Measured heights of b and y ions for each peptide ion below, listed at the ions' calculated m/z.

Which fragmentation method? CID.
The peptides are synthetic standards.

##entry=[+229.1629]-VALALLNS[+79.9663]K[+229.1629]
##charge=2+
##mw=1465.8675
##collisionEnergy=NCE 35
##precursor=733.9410
Product m/z;relative abundance;assignment
329.239;37;b1
376.276;100;y1
400.276;35;b2
442.246;2;y5 2+
477.765;1;y6 2+
513.360;45;b3
534.307;2;y7 2+
543.274;9;y2
569.825;5;y8 2+
584.397;64;b4
657.317;21;y3
697.481;87;b5
770.401;24;y4
810.565;66;b6
883.485;26;y5
924.608;36;b7
954.522;24;y6
1067.606;24;y7
1091.606;6;b8
1138.643;23;y8

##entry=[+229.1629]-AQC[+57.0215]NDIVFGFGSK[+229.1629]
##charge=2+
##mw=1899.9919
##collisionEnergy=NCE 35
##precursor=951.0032
Product m/z;relative abundance;assignment
301.207;5;b1
376.276;9;y1
429.266;8;b2
463.308;7;y2
520.329;21;y3
589.297;4;b3
667.398;11;y4
703.339;9;b4
724.419;42;y5
818.366;100;b5
871.488;63;y6
931.451;36;b6
970.556;26;y7
1030.519;43;b7
1083.640;55;y8
1177.587;25;b8
1198.667;7;y9
1234.609;9;b9
1312.710;8;y10
1381.677;11;b10
1438.699;4;b11
1472.740;7;y11
1525.731;4;b12
1600.799;4;y12

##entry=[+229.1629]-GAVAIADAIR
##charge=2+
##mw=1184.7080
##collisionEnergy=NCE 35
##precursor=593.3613
Product m/z;relative abundance;assignment
175.119;8;y1
287.192;5;b1
288.203;2;y2
358.229;11;b2
359.240;79;y3
457.297;17;b3
474.267;3;y4
528.334;32;b4
545.304;4;y5
641.418;20;b5
658.388;5;y6
712.456;10;b6
729.425;15;y7
827.482;100;b7
828.494;28;y8
898.520;25;b8
899.531;9;y9
1011.604;13;b9

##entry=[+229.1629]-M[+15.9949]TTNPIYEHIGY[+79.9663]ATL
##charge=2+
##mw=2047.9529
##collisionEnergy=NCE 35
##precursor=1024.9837
Product m/z;relative abundance;assignment
377.206;4;b1
478.253;1;b2
579.301;5;b3
604.238;6;y5
630.289;5;y10 2+
666.826;44;b9 2+
678.815;1;y11 2+
693.344;31;b4
717.322;17;y6
723.368;58;b10 2+
735.837;2;y12 2+
751.879;28;b11 2+
786.361;4;y13 2+
790.397;3;b5
836.885;6;y14 2+
854.381;31;y7
873.394;100;b12 2+
903.481;32;b6
908.913;95;b13 2+
959.436;29;b14 2+
983.423;48;y8
1066.544;22;b7
1146.487;29;y9
1195.587;43;b8
1259.571;1;y10
1332.646;21;b9
1356.624;35;y11
1445.730;15;b10
1470.667;7;y12
1571.714;3;y13
1672.762;3;y14

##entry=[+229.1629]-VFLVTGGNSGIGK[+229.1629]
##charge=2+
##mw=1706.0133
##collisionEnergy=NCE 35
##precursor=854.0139
Product m/z;relative abundance;assignment
329.239;24;b1
376.276;8;y1
433.297;33;y2
476.307;46;b2
546.381;7;y3
589.391;76;b3
603.403;16;y4
688.460;69;b4
689.898;18;y12 2+
690.435;19;y5
789.507;33;b5
804.478;11;y6
846.529;4;b6
861.499;11;y7
903.550;8;b7
918.521;56;y8
1017.593;13;b8
1019.568;100;y9
1104.625;10;b9
1118.637;51;y10
1161.646;6;b10
1231.721;20;y11
1274.731;13;b11
1331.752;6;b12
1378.789;32;y12

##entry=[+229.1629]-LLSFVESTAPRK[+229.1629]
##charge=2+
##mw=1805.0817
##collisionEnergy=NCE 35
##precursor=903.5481
Product m/z;relative abundance;assignment
343.254;59;b1
376.276;41;y1
444.777;5;y6 2+
456.338;51;b2
509.298;2;y7 2+
532.377;2;y2
543.370;49;b3
558.832;2;y8 2+
629.430;60;y3
632.367;7;y9 2+
675.883;4;y10 2+
690.439;51;b4
700.467;33;y4
715.914;15;b11 2+
732.425;24;y11 2+
789.507;61;b5
801.514;26;y5
888.546;100;y6
918.550;66;b6
1005.582;22;b7
1017.589;63;y7
1106.630;15;b8
1116.657;54;y8
1177.667;21;b9
1263.726;50;y9
1350.758;95;y10
1430.820;28;b11
1463.842;83;y11

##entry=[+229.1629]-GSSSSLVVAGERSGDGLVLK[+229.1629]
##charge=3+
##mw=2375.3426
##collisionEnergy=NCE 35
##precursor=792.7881
Product m/z;relative abundance;assignment
374.224;1;b2
376.276;10;y1
489.360;8;y2
548.288;1;b4
587.361;7;y9 2+
588.428;7;y3
635.320;5;b5
680.393;6;y11 2+
701.512;2;y4
715.912;2;y12 2+
723.891;2;b13 2+
748.404;10;b6
752.402;4;b14 2+
758.534;51;y5
765.446;7;y13 2+
809.915;100;b15 2+
814.980;2;y14 2+
838.426;3;b16 2+
847.472;9;b7
871.522;3;y15 2+
873.561;2;y6
894.968;4;b17 2+
915.038;3;y16 2+
930.582;5;y7
944.502;9;b18 2+
946.541;7;b8
958.554;3;y17 2+
1001.044;6;b19 2+
1002.070;7;y18 2+
1017.578;9;b9
1045.586;2;y19 2+
1074.599;5;b10
1173.715;1;y9
1203.642;3;b11
1430.816;1;y12
1618.823;1;b15

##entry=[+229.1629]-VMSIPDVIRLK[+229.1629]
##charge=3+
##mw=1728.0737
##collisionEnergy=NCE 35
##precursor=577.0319
Product m/z;relative abundance;assignment
329.239;4;b1
376.276;8;y1
429.310;100;y5 2+
460.279;3;b2
486.824;1;y6 2+
489.360;10;y2
535.350;5;y7 2+
547.311;5;b3
591.892;1;y8 2+
620.868;6;b9 2+
635.408;4;y9 2+
660.395;12;b4
677.410;2;b10 2+
700.928;21;y10 2+
872.475;35;b6
971.543;3;b7
1069.693;4;y7

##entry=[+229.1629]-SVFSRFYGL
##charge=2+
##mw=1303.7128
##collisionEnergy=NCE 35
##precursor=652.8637
Product m/z;relative abundance;assignment
317.202;30;b1
352.187;5;y3
403.740;75;b5 2+
416.271;35;b2
477.274;25;b6 2+
558.806;35;b7 2+
563.339;45;b3
587.316;100;b8 2+
655.356;5;y5
742.388;20;y6
806.472;5;b5
889.457;50;y7
988.525;35;y8

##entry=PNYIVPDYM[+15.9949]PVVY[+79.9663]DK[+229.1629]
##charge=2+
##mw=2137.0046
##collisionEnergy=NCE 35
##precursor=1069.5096
Product m/z;relative abundance;assignment
375.166;14;b3
376.276;27;y1
488.250;13;b4
491.303;2;y2
587.319;26;b5
588.782;11;y7 2+
670.314;2;y8 2+
684.372;2;b6
734.332;7;y3
776.354;7;y10 2+
799.398;4;b7
825.888;10;y11 2+
833.401;6;y4
932.469;6;y5
962.462;5;b8
963.962;6;y13 2+
1020.983;100;y14 2+
1029.522;54;y6
1109.497;8;b9
1176.557;9;y7
1305.618;2;b11
1339.621;10;y8
1404.687;3;b12
1454.648;7;y9
1551.700;70;y10
1650.769;8;y11
1762.743;2;b14
1763.853;4;y12